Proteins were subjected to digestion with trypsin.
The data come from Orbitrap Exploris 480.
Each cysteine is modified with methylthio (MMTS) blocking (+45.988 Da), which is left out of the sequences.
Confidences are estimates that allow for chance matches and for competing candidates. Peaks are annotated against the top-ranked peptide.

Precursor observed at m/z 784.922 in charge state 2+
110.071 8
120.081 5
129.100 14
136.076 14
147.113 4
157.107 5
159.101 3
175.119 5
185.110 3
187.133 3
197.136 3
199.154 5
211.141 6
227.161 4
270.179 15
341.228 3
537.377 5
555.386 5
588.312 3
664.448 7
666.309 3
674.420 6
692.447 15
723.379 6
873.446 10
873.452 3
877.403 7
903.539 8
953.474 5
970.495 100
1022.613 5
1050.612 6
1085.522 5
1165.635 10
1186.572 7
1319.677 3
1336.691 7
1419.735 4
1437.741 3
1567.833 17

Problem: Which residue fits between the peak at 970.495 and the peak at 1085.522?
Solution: Observed difference: 115.027. Matching residue: aspartate (D). Residue mass: 115.027.

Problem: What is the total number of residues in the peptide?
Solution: Residues: 15.

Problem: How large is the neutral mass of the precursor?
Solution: 1567.829 Da. Working: subtract the proton mass 1.00728 from the m/z, then multiply by 2.

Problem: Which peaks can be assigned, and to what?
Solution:
m/z 175.119: y_1
m/z 588.312: y_5
m/z 873.446: y_8
m/z 970.495: y_9
m/z 1085.522: y_10
m/z 1186.572: y_11
m/z 270.179: b_3
m/z 157.107: y_1-H2O
m/z 953.474: y_9-NH3

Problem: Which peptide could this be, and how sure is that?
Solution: GVLLTDPPTSPTTNR
P(correct): 99%

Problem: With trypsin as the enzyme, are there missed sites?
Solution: Zero.

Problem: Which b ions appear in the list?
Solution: b3.